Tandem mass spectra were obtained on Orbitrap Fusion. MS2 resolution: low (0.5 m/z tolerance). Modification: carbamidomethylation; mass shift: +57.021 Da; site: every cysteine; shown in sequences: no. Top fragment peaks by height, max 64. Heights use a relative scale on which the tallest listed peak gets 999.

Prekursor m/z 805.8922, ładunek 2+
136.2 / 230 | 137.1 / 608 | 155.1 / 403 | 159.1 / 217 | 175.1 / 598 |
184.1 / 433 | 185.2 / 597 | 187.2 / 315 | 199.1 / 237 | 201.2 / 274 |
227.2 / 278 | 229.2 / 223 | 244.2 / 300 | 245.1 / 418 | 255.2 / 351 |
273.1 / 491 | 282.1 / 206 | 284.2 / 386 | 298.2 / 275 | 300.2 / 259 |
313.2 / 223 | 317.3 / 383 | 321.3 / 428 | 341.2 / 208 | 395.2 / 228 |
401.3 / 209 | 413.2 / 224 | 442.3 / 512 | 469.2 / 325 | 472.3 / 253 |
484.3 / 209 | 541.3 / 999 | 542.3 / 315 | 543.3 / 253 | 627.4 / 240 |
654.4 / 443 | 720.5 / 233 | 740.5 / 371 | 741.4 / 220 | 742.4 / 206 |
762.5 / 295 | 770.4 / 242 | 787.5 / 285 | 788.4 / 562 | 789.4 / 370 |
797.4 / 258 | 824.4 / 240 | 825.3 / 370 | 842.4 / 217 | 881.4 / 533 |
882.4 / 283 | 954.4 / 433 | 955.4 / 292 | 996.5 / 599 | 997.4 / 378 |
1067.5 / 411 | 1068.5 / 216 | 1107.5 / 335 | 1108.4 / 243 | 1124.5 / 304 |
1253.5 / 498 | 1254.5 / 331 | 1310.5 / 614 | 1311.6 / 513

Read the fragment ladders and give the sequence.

At charge 2+, a precursor m/z of 805.8922 gives a neutral mass of 1609.770 Da.

y ladder from the C-terminus, baseline water + proton = 19.018:
y? 155.1: +136.1 = a gap that this step does not resolve
y? 284.2: +129.1 = E
y? 413.2: +129.0 = E
y? 484.3: +71.1 = A
y? 541.3: +57.0 = G
y? 654.4: +113.1 = L/I
y? 824.4: +170.0 = a mass that would fit A + V, or G + L/I
y? 881.4: +57.0 = G
y? 996.5: +115.1 = D
y? 1124.5: +128.0 = K/Q
y? 1253.5: +129.0 = E
y? 1310.5: +57.0 = G
Subtracting the last y ion from MH+: 300.3 = a mass that would fit H + Y, or N + W

What the steps support is (300.3 Da)GE(K/Q)DG(170.0 Da)LGAEE(136.1 Da); they leave the rest open. Read L as L or I.

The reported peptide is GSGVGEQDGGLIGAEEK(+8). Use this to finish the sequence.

300.3 Da is GSGV, whose residues add up to 300.143.
170.0 Da is GL, whose residues add up to 170.106.
136.1 Da is K(+8), whose residues add up to 136.109.
The peptide's calculated mass is 1609.767 Da.

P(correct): 99%
Assignments: 155.1 -> y1, 284.2 -> y2, 413.2 -> y3, 484.3 -> y4, 541.3 -> y5, 654.4 -> y6, 824.4 -> y8, 881.4 -> y9, 996.5 -> y10, 1124.5 -> y11, 1253.5 -> y12, 627.4 -> y12(2+), 1310.5 -> y13, 137.1 -> y1-18, 395.2 -> y3-18, 184.1 -> b3-18, 469.2 -> b6-18, 273.1 -> a4, 542.3 -> y5 iso1, 882.4 -> y9 iso1, 997.4 -> y10 iso1, 1254.5 -> y12 iso1, 1311.6 -> y13 iso1